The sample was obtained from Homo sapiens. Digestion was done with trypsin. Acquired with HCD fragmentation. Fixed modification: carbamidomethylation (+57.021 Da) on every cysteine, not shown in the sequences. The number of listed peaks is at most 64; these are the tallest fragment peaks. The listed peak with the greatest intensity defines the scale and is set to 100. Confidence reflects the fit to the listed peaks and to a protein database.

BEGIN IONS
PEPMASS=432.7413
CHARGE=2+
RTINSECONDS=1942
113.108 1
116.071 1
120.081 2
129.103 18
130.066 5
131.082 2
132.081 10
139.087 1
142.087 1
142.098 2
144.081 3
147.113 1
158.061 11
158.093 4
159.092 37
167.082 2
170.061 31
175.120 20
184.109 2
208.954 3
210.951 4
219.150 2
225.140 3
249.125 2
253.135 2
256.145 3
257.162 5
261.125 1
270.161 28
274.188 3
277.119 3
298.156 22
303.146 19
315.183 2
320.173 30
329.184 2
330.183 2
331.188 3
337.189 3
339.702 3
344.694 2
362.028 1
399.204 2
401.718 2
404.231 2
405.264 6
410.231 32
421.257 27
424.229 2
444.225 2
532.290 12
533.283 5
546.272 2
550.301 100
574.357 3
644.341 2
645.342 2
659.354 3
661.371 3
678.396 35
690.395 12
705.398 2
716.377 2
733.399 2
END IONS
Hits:
* WKEFVR [very strong, 98%]
PTMs: none; Theoretical neutral mass: 863.4654 Da; Share of listed intensity explained: 51%; Precursor neutral mass: 863.468 Da; Residues the ladder does not order: none
Peaks accounted for:
- 175.12: y1
- 274.19: y2
- 421.26: y3
- 550.30: y4
- 678.40: y5
- 339.70: y5++
- 315.18: b2
- 444.23: b3
- 158.09: y1-NH3
- 257.16: y2-NH3
- 404.23: y3-NH3
- 532.29: y4-H2O
- 661.37: y5-NH3
- 331.19: y5-NH3++
- 298.16: b2-NH3
- 424.23: p-NH3++
- 249.13: internal EF-CO
- 277.12: internal EF
- 120.08: imm F
- 159.09: imm W